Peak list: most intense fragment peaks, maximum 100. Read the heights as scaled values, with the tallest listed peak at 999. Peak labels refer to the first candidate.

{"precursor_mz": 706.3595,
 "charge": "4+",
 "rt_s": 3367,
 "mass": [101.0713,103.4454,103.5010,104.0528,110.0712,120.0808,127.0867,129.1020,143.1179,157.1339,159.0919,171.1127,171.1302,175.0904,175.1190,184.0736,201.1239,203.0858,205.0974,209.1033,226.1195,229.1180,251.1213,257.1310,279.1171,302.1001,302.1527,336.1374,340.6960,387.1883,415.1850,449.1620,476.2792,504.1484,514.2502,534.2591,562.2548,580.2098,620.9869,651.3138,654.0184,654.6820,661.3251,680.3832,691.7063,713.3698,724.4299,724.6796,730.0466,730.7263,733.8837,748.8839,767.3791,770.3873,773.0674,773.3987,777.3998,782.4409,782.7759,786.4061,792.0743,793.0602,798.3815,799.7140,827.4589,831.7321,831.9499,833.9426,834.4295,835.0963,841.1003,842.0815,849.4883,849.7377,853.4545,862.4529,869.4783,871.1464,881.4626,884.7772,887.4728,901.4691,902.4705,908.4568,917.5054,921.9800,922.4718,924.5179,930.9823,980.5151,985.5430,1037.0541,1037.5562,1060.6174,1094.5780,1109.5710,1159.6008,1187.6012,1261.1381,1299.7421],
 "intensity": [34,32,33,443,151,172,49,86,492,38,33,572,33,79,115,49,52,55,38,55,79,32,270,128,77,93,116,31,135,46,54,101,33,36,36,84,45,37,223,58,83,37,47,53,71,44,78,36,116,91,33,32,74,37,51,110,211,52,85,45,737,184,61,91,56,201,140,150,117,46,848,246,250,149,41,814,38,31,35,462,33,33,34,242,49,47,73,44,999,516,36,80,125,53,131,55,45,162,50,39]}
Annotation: 175.1190 = y1; 680.3832 = y5; 340.6960 = y5^2; 713.3698 = y11^2; 748.8839 = y12^2; 777.3998 = y13^2; 833.9426 = y14^2; 862.4529 = y15^2; 930.9823 = y16^2; 620.9869 = y16^3; 980.5151 = y17^2; 654.0184 = y17^3; 1037.0541 = y18^2; 691.7063 = y18^3; 1094.5780 = y19^2; 730.0466 = y19^3; 773.0674 = y20^3; 1187.6012 = y21^2; 792.0743 = y21^3; 1261.1381 = y22^2; 841.1003 = y22^3; 884.7772 = y23^3; 908.4568 = y24^3; 171.1127 = b2; 302.1527 = b3; 853.4545 = y15-H2O^2; 921.9800 = y16-H2O^2; 922.4718 = y16-NH3^2; 143.1179 = a2; 175.0904 = int AM-CO; 201.1239 = int IS; 203.0858 = int AM; 205.0974 = int FG; 229.1180 = int DI; 251.1213 = int MF-CO; 279.1171 = int MF; 302.1001 = int GED; 336.1374 = int MFG; 415.1850 = int GEDI; 104.0528 = imm M; 110.0712 = imm H; 120.0808 = imm F; 159.0919 = imm W; 773.3987 = y20^3 isotope; 1037.5562 = y18^2 isotope
Plausible peptides: {"VAMFGEDIVHGLGAWISLMDRYSVR": "99%"}
Precursor error: +1.6 ppm
Protein: Adenylosuccinate lyase (Amuc_1941, B2UNN8)
Measured neutral mass: 2821.409 Da
Residues whose order the peaks leave open: W15-D20, R21-V24

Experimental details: Material from Akkermansia muciniphila ATCC BAA-835 was analysed. Experimental condition: strain: MucT (ATCC BAA-835); material: cells; medium: basal medium; treatment: vehicle control; time: 21 h. Proteins were digested with trypsin. The peptide ions were fragmented by HCD; the mass spectrometer was Orbitrap Exploris 480.